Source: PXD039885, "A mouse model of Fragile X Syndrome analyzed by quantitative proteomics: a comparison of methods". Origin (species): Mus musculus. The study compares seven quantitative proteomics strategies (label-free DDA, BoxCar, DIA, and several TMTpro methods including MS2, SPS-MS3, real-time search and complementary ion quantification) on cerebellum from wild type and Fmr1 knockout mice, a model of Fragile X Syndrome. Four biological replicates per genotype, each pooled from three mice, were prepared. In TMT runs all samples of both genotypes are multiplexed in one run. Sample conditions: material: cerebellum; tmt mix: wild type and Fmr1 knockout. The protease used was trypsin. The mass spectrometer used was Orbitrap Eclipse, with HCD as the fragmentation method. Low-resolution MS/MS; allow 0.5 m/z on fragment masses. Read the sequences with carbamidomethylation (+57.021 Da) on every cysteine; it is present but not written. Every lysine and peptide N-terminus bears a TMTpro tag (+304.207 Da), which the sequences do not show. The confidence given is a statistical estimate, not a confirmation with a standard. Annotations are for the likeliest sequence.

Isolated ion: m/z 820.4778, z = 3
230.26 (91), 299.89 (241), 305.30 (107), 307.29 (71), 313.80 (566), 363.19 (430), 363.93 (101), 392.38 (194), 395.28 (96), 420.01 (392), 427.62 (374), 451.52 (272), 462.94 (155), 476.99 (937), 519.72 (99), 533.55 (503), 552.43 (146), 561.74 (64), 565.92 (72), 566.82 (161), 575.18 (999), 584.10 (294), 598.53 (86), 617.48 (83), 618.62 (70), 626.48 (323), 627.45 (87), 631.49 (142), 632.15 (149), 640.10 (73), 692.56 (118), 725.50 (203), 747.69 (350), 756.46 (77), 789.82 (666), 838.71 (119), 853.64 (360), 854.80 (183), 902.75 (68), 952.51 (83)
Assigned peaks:
m/z 313.80: b3++
m/z 363.19: b4++
m/z 392.38: b1+
m/z 420.01: b5++
m/z 427.62: y5++
m/z 451.52: y1+
m/z 476.99: b6++
m/z 533.55: b7++
m/z 552.43: y2+
m/z 575.18: b8-H2O++
m/z 584.10: b8++
m/z 598.53: a3+
m/z 626.48: b3+
m/z 627.45: b3+ iso1
m/z 631.49: b9-H2O++
m/z 725.50: b4+
m/z 747.69: b11++
m/z 756.46: y4+
m/z 838.71: b5+
m/z 853.64: y5+
m/z 854.80: y5+ iso1
Interpretation: SPHVLNLTLVDLPGM[Oxidation]TK (0.98)
Elemental formula: C98[13C]14H189N23[15N]4O31S
Calculated mass: 2458.4115 Da
Precursor mass error: +0.0 ppm
Bond coverage: 12 of 16
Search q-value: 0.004
Source protein: Dynamin-1 (Dnm1, P39053)
Location: 126-142
Taxon: Mus musculus
Neutral mass: 2458.412 Da
Peptide ends: one end was not made by the enzyme
Residues whose order the peaks leave open: P2-H3, L9-D11, G14-M15